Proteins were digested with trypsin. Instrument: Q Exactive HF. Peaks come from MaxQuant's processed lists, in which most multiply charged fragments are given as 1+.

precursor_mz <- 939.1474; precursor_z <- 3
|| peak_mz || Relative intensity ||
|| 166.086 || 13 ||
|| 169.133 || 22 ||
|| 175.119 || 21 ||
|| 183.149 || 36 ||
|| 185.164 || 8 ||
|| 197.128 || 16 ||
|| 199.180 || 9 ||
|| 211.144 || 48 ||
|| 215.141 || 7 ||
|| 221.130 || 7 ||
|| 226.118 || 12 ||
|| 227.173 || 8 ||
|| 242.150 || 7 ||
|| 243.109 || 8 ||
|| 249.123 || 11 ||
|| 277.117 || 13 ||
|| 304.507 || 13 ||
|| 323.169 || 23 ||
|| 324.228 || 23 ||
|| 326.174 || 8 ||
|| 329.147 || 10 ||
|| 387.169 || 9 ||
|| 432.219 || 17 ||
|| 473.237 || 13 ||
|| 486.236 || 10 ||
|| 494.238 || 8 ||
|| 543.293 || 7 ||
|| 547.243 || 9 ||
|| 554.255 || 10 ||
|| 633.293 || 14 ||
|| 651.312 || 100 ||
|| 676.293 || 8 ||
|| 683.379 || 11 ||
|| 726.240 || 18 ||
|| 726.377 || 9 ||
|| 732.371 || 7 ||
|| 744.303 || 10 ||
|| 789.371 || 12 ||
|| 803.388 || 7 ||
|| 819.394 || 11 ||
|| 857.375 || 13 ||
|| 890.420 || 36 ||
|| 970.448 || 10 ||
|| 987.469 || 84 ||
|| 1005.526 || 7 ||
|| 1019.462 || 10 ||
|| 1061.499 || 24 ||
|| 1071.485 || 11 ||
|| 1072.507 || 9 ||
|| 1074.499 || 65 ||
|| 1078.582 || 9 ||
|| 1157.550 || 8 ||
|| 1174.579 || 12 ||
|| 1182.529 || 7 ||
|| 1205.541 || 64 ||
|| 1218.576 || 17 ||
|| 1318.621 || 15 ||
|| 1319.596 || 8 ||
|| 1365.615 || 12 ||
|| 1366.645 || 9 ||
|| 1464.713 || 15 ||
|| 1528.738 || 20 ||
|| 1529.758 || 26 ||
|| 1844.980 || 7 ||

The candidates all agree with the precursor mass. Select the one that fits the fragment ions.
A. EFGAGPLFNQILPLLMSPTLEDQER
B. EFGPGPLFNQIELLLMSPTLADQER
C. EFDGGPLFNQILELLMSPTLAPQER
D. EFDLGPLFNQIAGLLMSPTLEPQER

A, namely EFGAGPLFNQILPLLMSPTLEDQER.

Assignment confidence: very strong
Matched peaks:
y1	175.119
PL-CO internal	183.149
IL-CO internal	199.180
PL internal	211.144
AGP internal	226.118
IL internal	227.173
QI internal	242.150
NQ internal	243.109
a2	249.123
b2	277.117
ILP internal	324.228
b4-H2O	387.169
y3	432.219
y8++	494.238
y4	547.243
y5	676.293
y6	789.371
b8	819.394
y7	890.420
y8-NH3	970.448
y8	987.469
b10	1061.499
y9	1074.499
b11-NH3	1157.550
b11	1174.579
y10	1205.541
y11	1318.621